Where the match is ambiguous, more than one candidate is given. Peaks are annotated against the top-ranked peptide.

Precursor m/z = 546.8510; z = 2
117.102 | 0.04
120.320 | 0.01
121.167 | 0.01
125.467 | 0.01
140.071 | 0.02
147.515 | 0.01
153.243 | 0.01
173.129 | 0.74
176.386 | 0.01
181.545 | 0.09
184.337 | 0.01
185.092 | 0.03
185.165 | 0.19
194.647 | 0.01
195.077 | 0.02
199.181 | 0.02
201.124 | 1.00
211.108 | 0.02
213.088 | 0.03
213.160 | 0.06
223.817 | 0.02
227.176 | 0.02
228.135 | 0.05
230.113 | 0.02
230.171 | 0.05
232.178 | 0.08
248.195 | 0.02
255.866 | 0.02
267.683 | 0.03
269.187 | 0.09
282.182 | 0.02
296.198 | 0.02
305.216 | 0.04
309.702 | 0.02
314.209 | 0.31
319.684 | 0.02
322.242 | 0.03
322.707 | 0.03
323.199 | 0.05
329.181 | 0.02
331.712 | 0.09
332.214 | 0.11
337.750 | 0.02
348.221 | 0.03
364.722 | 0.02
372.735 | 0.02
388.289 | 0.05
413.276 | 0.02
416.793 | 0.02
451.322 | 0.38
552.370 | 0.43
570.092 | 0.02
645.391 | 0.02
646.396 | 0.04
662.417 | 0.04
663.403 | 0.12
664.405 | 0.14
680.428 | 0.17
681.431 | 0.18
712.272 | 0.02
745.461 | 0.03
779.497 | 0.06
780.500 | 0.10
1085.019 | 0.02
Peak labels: y1 +K[TMTpro] = 451.322; y2 +T = 552.370; y3 +Q = 680.428; y4 +V = 779.497; b2 +SL = 201.124; b3 +L = 314.209; b4 +V = 413.276; y3-H2O = 662.417; y3-NH3 = 663.403; b3-H2O = 296.198; a2 = 173.129; int(LV-CO) = 185.165; int(LL-CO) = 199.181; int(LV) = 213.160; int(LL) = 227.176; int(VQ) = 228.135; int(QT) = 230.113; int(VQT) = 329.181; tag ion = 305.216
Match: SLLVQTK[TMTpro]
Match confidence: very likely, 95%
Chemical formula: C43[13C]7H90N10[15N]2O14; Precursor mass error: -0.0 ppm; Matched intensity: 68%; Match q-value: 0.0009; Neutral mass: 1091.687 Da; Order not shown by the fragments: S1-L2

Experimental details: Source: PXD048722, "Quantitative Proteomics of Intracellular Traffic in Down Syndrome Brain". Sample origin: Mus musculus. Recorded for this sample: strain: Ts65Dn x B6C3F1 offspring; material: cerebral cortex synaptic fraction; extract: Triton-insoluble synaptic fraction. Enzymatic digestion was performed using trypsin. The instrument in this experiment was Orbitrap Fusion.